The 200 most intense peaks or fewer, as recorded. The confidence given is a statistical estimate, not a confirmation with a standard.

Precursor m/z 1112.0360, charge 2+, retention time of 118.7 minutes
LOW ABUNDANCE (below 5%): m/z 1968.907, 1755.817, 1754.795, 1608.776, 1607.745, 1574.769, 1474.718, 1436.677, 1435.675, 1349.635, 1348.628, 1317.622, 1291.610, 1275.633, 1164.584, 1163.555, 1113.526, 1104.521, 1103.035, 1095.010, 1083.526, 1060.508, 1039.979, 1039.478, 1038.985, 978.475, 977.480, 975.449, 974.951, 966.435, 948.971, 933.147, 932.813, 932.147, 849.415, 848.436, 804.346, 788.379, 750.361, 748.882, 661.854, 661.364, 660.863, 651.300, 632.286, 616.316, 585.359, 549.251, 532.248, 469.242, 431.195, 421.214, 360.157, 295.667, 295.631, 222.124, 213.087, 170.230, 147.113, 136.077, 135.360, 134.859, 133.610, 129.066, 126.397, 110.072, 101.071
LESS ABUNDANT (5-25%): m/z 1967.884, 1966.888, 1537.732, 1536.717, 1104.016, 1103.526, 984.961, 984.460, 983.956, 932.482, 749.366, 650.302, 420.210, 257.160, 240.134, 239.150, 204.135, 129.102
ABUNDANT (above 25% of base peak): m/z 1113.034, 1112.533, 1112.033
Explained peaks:
| m/z | ion |
|---|---|
| 147.113 | y1 +K |
| 204.135 | y2 +G |
| 420.210 | y4 +SE |
| 549.251 | y5 +E |
| 650.302 | y6 +T |
| 749.366 | y7 +V |
| 848.436 | y8 +V |
| 977.480 | y9 +E |
| 1163.555 | y10 +W |
| 1291.610 | y11 +Q |
| 1348.628 | y12 +G |
| 1435.675 | y13 +S |
| 1536.717 | y14 +T |
| 1607.745 | y15 +A |
| 1754.795 | y16 +F |
| 1966.888 | y18 +PD |
| 983.956 | y18 2+ |
| 257.160 | b2 +KQ |
| 469.242 | b4 +PD |
| 616.316 | b5 +F |
| 788.379 | b7 +AT |
| 1060.508 | b10 +SGQ |
| 1474.718 | b13 +WEV |
| 1038.985 | b19 2+ |
| 129.102 | y1-H2O |
| 632.286 | y6-H2O |
| 974.951 | y18-H2O 2+ |
| 239.150 | b2-H2O |
| 240.134 | b2-NH3 |
| 1103.035 | precursor-H2O 2+ |
| 1103.526 | precursor-NH3 2+ |
| 1112.033 | precursor 2+ |
| 213.087 | int. PD |
| 360.157 | int. PDF |
| 431.195 | int. PDFA |
| 101.071 | imm(Q) |
| 421.214 | y4 isotope |
| 651.300 | y6 isotope |
| 975.449 | y18-H2O 2+ isotope |
| 978.475 | y9 isotope |
| 984.460 | y18 2+ isotope |
| 984.961 | y18 2+ 2nd isotope |
| 1039.478 | b19 2+ isotope |
| 1039.979 | b19 2+ 2nd isotope |
| 1112.533 | precursor 2+ isotope |
| 1113.034 | precursor 2+ 2nd isotope |
| 1113.526 | precursor 2+ 3rd isotope |
| 1349.635 | y12 isotope |
| 1436.677 | y13 isotope |
| 1537.732 | y14 isotope |
| 1967.884 | y18 isotope |
Suggested sequence: KQPDFATSGQWEVVTESEGK
Estimated probability: 0.99
Modifications: none | Chemical formula: C97H147N25O35 | Calculated mass: 2222.0491 Da | Precursor mass error: +3.7 ppm | Backbone bonds with an ion: 16 of 19 | From protein: Flavin-containing monooxygenase 5 (FMO5, P49326) | Location: 116-135 | Protein's organism: Homo sapiens | Neutral mass: 2222.057 Da | Order taken from the database: K1-Q2, P3-D4, S17-E18

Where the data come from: This sample is of Homo sapiens origin. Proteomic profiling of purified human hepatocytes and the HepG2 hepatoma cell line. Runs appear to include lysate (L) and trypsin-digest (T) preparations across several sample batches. The sample: method: Q Exactive, LC-MS/MS. For digestion, trypsin was used. The peptide ions were fragmented by HCD.